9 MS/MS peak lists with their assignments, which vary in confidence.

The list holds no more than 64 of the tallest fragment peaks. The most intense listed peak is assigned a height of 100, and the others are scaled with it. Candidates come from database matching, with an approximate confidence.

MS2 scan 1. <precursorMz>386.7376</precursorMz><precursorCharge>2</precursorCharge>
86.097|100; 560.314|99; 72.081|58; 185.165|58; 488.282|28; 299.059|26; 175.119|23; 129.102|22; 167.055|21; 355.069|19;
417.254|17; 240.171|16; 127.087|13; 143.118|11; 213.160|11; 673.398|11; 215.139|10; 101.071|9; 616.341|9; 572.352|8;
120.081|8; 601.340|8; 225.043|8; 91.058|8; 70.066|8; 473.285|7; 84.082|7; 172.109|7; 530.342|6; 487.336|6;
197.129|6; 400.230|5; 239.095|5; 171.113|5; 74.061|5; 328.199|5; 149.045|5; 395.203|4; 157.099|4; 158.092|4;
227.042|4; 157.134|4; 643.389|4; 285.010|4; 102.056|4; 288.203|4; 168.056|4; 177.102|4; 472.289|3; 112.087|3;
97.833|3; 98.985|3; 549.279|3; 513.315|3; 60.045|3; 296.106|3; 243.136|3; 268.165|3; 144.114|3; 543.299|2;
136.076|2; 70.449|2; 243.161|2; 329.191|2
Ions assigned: y1 +R (175.119); y2 +L (288.203); y5 +GAG (473.285); y6 +S (560.314); y7 +L (673.398); b2 +VL (213.160); y1-NH3 (158.092); y3-NH3 (328.199); a2 (185.165); GL-CO internal (143.118); GL internal (171.113); imm. S (60.045); imm. V (72.081); imm. L/I (86.097); imm. R-NH3 (112.087)
Assignment: VLSGAGLR - 70%
Measured neutral mass: 771.461 Da

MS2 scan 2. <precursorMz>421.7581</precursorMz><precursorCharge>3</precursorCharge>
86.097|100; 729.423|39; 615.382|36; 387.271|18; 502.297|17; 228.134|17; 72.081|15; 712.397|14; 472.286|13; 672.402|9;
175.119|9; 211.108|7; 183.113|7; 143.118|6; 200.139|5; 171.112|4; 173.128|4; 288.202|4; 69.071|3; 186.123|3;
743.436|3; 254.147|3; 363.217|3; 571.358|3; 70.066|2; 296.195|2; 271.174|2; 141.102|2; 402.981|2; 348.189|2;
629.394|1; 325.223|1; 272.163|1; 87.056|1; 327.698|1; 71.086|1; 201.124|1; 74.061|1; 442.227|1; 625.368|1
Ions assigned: no ion series assigned
Assignment: not identified
Measured neutral mass: 1262.252 Da

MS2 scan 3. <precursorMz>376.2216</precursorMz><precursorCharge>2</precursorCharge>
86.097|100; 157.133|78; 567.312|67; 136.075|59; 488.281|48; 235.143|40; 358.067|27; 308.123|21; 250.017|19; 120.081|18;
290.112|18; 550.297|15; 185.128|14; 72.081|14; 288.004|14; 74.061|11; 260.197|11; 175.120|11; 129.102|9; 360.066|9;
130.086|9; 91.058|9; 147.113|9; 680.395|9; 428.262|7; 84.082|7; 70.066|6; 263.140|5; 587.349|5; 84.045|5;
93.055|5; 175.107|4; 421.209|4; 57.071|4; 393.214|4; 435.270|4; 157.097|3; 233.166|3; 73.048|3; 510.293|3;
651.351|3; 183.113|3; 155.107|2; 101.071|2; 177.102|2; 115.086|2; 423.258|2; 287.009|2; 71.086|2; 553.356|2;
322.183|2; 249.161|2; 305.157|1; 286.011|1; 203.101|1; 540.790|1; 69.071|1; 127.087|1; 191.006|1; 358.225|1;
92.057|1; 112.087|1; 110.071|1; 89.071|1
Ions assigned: no ion series assigned
Assignment: no reliable match
Measured neutral mass: 750.429 Da

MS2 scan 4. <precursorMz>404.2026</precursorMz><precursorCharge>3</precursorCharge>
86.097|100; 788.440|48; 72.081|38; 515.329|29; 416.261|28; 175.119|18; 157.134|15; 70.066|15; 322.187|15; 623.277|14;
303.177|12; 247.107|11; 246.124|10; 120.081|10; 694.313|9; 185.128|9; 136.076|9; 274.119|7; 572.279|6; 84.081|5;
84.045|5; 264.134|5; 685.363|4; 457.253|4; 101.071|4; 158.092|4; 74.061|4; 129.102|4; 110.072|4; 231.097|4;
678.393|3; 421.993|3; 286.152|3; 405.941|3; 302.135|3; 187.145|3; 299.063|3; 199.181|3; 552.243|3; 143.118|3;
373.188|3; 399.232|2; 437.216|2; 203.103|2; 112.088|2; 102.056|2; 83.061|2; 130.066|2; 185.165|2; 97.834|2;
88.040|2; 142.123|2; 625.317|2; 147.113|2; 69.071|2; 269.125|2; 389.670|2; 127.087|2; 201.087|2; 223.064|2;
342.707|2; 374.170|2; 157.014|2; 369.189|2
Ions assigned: y1 +R (175.119); y3 +GA (303.177); y4 +L (416.261); b2 +TT (203.103); y1-NH3 (158.092); y3-NH3 (286.152); y4-NH3 (399.232); a1 (74.061); imm. L/I (86.097); imm. D (88.040); imm. R-NH3 (112.088); imm. F (120.081)
Assignment: TTFLC[+57.0215]DGLGAR - 35%
Measured neutral mass: 1209.586 Da

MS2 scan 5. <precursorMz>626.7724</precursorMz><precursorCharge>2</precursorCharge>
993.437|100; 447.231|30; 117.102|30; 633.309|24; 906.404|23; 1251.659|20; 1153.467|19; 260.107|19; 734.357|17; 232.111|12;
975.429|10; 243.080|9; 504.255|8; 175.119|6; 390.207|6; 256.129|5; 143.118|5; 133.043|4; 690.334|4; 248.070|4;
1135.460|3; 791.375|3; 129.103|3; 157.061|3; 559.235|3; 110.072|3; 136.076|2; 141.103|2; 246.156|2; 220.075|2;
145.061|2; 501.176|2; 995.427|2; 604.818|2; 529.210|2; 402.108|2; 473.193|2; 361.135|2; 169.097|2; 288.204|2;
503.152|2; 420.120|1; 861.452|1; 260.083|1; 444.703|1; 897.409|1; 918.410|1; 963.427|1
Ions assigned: no ion series assigned
Assignment: unidentified
Measured neutral mass: 1251.530 Da

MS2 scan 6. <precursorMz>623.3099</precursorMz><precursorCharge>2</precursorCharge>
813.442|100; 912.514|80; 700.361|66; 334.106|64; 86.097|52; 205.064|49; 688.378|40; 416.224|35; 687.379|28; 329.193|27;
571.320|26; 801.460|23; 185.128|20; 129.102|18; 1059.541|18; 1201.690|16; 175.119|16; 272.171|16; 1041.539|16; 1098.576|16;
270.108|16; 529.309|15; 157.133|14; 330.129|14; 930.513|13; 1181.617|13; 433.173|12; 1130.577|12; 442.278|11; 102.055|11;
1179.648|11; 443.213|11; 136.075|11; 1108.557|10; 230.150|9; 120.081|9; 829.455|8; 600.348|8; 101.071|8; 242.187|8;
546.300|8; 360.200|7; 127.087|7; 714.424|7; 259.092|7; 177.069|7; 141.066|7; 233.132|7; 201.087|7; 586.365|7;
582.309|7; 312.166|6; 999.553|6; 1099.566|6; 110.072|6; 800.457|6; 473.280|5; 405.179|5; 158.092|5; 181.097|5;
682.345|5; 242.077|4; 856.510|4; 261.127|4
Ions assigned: y1 +R (175.119); y9 (1098.576); b2 +M[+15.9949]G (205.064); y1-NH3 (158.092); b2-CH4SO (141.066); a2 (177.069); imm. L/I (86.097); imm. F (120.081); imm. Y (136.075)
Assignment: M[+15.9949]GLVFC[+57.0215]YLAR - 65%
Measured neutral mass: 1244.605 Da

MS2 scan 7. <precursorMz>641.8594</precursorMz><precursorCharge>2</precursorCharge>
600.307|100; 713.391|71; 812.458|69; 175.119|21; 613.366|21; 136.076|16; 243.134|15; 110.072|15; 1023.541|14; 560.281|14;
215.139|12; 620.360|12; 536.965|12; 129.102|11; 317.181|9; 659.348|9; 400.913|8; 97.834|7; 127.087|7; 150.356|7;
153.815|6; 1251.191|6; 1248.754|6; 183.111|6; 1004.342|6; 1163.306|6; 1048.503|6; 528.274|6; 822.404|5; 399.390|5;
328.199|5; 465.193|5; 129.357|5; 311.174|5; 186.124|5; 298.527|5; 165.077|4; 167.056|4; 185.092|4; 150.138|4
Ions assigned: no ion series assigned
Assignment: no peptide assigned
Measured neutral mass: 1281.704 Da

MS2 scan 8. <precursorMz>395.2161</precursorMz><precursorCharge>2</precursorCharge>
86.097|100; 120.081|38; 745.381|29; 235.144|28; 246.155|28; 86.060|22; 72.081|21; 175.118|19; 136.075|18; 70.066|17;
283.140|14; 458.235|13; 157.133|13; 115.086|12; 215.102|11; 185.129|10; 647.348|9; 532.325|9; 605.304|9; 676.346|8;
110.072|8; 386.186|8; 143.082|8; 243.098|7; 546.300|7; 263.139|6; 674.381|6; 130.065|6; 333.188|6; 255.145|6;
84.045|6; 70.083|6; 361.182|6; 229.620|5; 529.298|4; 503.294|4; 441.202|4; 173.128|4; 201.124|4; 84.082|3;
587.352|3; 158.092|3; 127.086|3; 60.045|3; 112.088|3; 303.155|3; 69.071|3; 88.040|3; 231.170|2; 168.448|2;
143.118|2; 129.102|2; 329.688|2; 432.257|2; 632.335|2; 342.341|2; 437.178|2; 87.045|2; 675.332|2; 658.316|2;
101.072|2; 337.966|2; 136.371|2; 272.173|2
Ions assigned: y1 +R (175.118); y2 +A (246.155); y3 +D (361.182); y4 +P (458.235); y4++ (229.620); y5 +F (605.304); y5++ (303.155); y6 +A (676.346); b2 +LA (185.129); y1-NH3 (158.092); a2 (157.133); imm. P (70.066); imm. L/I (86.097); imm. D (88.040); imm. R-NH3 (112.088); imm. F (120.081)
Assignment: LAFPDAR - 90%
Chemical formula: C36H56N10O10
Measured neutral mass: 788.418 Da

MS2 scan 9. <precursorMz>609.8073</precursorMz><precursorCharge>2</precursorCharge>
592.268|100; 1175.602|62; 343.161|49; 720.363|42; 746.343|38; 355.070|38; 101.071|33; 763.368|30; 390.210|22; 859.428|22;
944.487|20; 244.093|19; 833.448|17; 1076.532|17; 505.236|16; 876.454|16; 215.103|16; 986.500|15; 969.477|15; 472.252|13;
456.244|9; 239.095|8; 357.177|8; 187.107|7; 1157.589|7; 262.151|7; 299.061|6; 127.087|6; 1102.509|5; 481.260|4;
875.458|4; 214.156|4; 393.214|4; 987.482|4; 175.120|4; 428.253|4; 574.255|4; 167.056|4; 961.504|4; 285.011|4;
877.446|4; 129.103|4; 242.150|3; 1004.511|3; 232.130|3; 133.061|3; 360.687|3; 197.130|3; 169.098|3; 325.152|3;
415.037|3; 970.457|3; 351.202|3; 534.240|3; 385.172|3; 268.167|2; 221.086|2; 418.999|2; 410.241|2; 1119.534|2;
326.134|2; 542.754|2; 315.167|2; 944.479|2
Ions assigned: no ion series assigned
Assignment: no peptide assigned
Measured neutral mass: 1217.600 Da

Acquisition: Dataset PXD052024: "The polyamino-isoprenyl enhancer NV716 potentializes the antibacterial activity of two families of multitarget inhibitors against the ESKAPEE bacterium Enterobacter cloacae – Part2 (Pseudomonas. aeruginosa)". The analysed material came from Pseudomonas aeruginosa BWHPSA046. The protease here was trypsin. Run on Q Exactive Plus. Charge deconvolution was applied to those fragments whose charge was readable.